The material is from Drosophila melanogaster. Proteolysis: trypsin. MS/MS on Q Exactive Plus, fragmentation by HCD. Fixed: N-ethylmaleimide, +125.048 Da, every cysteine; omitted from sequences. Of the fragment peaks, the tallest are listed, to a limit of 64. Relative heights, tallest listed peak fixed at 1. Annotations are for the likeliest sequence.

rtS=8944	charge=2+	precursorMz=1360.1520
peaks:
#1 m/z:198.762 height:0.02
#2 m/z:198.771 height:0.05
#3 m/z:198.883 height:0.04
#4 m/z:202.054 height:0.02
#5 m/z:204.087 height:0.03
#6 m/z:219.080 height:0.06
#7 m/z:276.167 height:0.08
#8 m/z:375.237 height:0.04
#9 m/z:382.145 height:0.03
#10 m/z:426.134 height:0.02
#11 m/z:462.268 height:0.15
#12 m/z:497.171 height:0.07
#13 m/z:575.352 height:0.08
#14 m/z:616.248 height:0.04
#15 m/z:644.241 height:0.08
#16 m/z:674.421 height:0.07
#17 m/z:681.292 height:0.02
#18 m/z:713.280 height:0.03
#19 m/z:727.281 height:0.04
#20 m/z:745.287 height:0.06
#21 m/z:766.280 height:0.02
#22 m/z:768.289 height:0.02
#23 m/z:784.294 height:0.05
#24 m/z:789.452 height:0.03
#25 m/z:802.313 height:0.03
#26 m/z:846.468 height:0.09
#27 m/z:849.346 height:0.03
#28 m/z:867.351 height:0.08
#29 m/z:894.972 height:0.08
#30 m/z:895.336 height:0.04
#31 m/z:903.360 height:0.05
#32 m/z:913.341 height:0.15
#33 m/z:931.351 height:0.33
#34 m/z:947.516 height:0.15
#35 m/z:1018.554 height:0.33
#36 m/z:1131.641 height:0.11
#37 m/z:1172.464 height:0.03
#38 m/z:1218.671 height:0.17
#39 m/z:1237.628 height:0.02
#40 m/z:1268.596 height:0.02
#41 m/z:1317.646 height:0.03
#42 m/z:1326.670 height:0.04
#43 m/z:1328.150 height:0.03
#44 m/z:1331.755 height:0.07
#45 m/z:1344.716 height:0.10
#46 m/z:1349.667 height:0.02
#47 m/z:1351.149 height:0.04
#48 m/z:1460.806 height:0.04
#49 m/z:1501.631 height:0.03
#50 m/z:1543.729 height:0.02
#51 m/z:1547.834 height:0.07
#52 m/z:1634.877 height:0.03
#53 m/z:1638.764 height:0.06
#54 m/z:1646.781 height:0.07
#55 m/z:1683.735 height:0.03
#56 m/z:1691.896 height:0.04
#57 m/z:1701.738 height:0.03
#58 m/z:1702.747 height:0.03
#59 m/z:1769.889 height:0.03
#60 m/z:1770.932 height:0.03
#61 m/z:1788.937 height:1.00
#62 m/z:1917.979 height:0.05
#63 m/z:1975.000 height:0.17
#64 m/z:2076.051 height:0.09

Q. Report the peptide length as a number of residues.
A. 26 amino acid residues.

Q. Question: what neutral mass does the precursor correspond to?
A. Evaluating 2 × (m/z − 1.00728) gives 2718.289 Da.

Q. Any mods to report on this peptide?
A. Yes. Reportable: oxidation on M2.

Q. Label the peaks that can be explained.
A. 1788.937: y18 | 931.351: b8 | 1018.554: y10 | 1218.671: y12 | 1975.000: y20 | 947.516: y9 | 462.268: y4 | 913.341: b8-H2O | 1131.641: y11 | 846.468: y8 | 2076.051: y21 | 867.351: b8-CH4SO | 575.352: y5 | 894.972: y18 2+ | 644.241: b5 | 276.167: y2 | 1331.755: y13 | 497.171: b4 | 674.421: y6 | 1547.834: y15 | 745.287: b6 | 219.080: b2 | 1917.979: y19 | 784.294: b7-H2O | 903.360: a8 | 727.281: b6-H2O | 1351.149: precursor-H2O 2+ | 375.237: y3 | 1691.896: y17 | 1460.806: y14 | 616.248: a5 | 1683.735: b16-H2O | 1328.150: precursor-CH4SO 2+ | 1770.932: y18-H2O | 1501.631: b14 | 1172.464: b11 | 1634.877: y16 | 802.313: b7 | 1702.747: b16 M+1 | 382.145: b3 | 789.452: y7 | 1701.738: b16 | 426.134: internal-M(+15.99)YD | 681.292: b6-CH4SO

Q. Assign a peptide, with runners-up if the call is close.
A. AM(+15.99)YDFTGEPGSSELSIATGDVLSVTR
Conf.: 0.99
Next best: none

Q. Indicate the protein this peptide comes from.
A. Sorting nexin (SH3PX1, Q9NCC3), residues 7 to 32.

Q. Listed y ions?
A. y2, y3, y4, y5, y6, y7, y8, y9, y10, y11, y12, y13, y14, y15, y16, y17, y18, y19, y20 and y21.

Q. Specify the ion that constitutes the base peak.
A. It is y18 at m/z 1788.937: the last 18 residues (PGSSELSIATGDVLSVTR), charge 1+.

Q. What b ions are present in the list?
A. b2, b3, b4, b5, b6, b7, b8, b11, b14 and b16.